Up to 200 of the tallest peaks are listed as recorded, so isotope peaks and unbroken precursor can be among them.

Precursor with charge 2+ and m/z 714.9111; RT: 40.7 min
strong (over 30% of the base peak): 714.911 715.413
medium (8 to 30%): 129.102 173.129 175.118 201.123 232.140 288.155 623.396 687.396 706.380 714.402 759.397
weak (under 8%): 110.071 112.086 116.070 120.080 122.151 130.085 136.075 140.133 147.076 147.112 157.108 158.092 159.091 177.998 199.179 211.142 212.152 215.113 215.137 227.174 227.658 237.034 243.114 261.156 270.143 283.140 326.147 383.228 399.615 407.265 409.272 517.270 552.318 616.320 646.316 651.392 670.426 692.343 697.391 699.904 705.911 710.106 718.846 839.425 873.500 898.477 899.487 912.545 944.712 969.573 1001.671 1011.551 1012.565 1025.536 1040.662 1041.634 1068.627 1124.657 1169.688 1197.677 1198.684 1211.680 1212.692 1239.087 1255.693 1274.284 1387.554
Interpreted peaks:
ion	m/z
y1+	175.118
y2+	232.140
y5+	517.270
y6+	646.316
y7+	759.397
b2+	201.123
b3+	288.155
b6+	670.426
b8+	912.545
b9+	969.573
b10+	1068.627
b11+	1197.677
y1-H2O+	157.108
y1-NH3+	158.092
y2-NH3+	215.113
y8-NH3+	898.477
y9-NH3+	1011.551
y10-NH3+	1124.657
y11-NH3+	1211.680
b3-H2O+	270.143
b4-H2O+	383.228
a2+	173.129
a11+	1169.688
p-H2O++	705.911
p++	714.911
internal-LI-CO	199.179
internal-LI	227.174
immonium R-NH3	112.086
p++ isotope	715.413
y8-NH3+ isotope	899.487
b11+ isotope	1198.684
y11-NH3+ isotope	1212.692
Assignment: SLSLIRLEGVEGR
Chance of being right: 0.99
Could also be: n/a
Modified residues: none; Elemental formula: C61H109N19O20; Monoisotopic mass: 1427.8096 Da; Precursor error: -1.4 ppm; Share of listed intensity explained: 67%; Bonds covered: 9 of 12; Observed mass: 1427.808 Da; Order taken from the database: S1-L2, L4-R6

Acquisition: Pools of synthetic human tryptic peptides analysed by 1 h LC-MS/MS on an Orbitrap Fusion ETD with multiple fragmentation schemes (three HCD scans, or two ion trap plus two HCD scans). Fragmentation method: HCD. The sample consists of synthetic peptides.